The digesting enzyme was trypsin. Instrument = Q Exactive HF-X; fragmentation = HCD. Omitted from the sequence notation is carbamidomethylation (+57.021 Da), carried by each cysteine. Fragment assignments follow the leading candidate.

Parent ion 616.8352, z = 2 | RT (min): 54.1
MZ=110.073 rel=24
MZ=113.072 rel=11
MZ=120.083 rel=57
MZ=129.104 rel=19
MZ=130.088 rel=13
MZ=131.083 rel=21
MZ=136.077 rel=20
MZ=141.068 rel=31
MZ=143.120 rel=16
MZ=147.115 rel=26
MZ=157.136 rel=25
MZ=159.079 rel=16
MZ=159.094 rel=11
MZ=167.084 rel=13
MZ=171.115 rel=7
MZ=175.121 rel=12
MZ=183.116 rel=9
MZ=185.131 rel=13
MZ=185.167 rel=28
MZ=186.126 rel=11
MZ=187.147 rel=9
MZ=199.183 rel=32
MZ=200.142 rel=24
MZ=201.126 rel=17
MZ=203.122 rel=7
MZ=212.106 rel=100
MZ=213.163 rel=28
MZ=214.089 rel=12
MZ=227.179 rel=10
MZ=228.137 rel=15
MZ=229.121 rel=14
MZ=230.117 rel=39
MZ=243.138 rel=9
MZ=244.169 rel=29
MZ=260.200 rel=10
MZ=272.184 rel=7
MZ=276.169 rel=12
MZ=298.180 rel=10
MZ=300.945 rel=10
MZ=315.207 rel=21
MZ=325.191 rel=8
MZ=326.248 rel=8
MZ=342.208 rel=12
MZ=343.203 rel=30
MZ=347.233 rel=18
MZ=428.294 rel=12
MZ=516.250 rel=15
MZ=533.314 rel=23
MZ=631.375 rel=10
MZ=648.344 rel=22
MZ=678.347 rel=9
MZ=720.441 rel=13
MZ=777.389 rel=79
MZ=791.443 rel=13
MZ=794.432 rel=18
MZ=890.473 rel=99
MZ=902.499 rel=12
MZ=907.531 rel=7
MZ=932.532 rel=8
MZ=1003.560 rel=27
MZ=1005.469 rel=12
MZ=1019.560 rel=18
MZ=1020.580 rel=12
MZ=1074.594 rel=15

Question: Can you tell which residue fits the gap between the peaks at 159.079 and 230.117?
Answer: The gap is 71.038, which matches alanine (A), residue mass 71.037.

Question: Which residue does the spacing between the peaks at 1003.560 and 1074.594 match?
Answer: The interval measures 71.034 and matches alanine (A), residue mass 71.037.

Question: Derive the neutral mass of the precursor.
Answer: From (m/z − 1.00728) × 2 we get 1231.656 Da.

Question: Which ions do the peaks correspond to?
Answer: 147.115 y1, 260.200 y2, 347.233 y3, 533.314 y4, 648.344 y5, 777.389 y6, 890.473 y7, 1003.560 y8, 1074.594 y9, 159.079 b2, 230.117 b3, 343.203 b4, 129.104 y1-H2O, 130.088 y1-NH3, 141.068 b2-H2O, 212.106 b3-H2O, 325.191 b4-H2O, 131.083 a2, 315.207 a4, 157.136 int. AL-CO, 183.116 int. SL-H2O, 185.131 int. AL, 199.183 int. LI-CO, 201.126 int. SL, 227.179 int. LI, 243.138 int. IE, 159.094 imm(W)

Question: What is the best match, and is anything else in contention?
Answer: GTALIEDWSLK, probability 0.90

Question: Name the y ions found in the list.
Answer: y1, y2, y3, y4, y5, y6, y7, y8 and y9.